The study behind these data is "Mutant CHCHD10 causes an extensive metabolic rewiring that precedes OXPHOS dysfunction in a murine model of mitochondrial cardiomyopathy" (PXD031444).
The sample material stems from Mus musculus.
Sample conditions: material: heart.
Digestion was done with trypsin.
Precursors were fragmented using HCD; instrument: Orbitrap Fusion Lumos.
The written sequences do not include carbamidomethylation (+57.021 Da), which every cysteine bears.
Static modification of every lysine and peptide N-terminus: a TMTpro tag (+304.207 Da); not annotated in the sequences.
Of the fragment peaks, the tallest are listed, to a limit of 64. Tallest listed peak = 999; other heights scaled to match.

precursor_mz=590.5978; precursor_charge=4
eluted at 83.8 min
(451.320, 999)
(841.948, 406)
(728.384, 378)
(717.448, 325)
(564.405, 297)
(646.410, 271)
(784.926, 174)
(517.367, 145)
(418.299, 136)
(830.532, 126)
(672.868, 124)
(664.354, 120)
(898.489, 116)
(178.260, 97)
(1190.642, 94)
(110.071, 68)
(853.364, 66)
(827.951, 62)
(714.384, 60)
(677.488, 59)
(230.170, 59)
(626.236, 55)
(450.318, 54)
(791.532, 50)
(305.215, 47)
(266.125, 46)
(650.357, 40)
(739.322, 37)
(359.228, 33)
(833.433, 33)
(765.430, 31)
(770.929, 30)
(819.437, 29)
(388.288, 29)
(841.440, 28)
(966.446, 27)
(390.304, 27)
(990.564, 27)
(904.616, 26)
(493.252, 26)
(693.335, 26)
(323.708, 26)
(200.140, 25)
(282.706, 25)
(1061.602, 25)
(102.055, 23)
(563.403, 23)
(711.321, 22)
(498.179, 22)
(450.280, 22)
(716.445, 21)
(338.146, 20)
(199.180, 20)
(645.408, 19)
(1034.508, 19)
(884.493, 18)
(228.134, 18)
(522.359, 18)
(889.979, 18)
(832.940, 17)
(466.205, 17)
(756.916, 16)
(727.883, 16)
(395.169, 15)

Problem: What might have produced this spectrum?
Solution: LVEALCAEHQINLIK, 99%

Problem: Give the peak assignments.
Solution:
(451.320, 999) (y1)
(841.948, 406) (b12++)
(728.384, 378) (b10++)
(717.448, 325) (b4)
(564.405, 297) (y2)
(646.410, 271) (b3)
(784.926, 174) (b11++)
(517.367, 145) (b2)
(418.299, 136) (b1)
(830.532, 126) (b5)
(672.868, 124) (none)
(664.354, 120) (b9++)
(898.489, 116) (b13++)
(178.260, 97) (none)
(1190.642, 94) (b8)
(110.071, 68) (H immonium)
(853.364, 66) (none)
(827.951, 62) (none)
(714.384, 60) (none)
(677.488, 59) (y3)
(230.170, 59) (none)
(626.236, 55) (none)
(450.318, 54) (none)
(791.532, 50) (y4)
(305.215, 47) (whole tag)
(266.125, 46) (int HQ)
(650.357, 40) (none)
(739.322, 37) (none)
(359.228, 33) (none)
(833.433, 33) (b12-NH3++)
(765.430, 31) (y10++)
(770.929, 30) (none)
(819.437, 29) (none)
(388.288, 29) (none)
(841.440, 28) (none)
(966.446, 27) (none)
(390.304, 27) (a1)
(990.564, 27) (b6)
(904.616, 26) (y5)
(493.252, 26) (int HQIN)
(693.335, 26) (none)
(323.708, 26) (none)
(200.140, 25) (int IN-CO)
(282.706, 25) (y2++)
(1061.602, 25) (b7)
(102.055, 23) (E immonium)
(563.403, 23) (none)
(711.321, 22) (none)
(498.179, 22) (int CAEH)
(450.280, 22) (none)
(716.445, 21) (none)
(338.146, 20) (int AEH)
(199.180, 20) (none)
(645.408, 19) (none)
(1034.508, 19) (none)
(884.493, 18) (none)
(228.134, 18) (int IN)
(522.359, 18) (none)
(889.979, 18) (b13-NH3++)
(832.940, 17) (b12-H2O++)
(466.205, 17) (int AEHQ)
(756.916, 16) (y10-NH3++)
(727.883, 16) (none)
(395.169, 15) (int EHQ)

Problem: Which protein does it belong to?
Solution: Small ribosomal subunit protein eS12 (Rps12, P63323), residues 64 to 78.

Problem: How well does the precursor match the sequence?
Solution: The m/z calculates to 590.5970, so the error is +1.3 ppm.

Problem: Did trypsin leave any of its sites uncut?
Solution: Zero.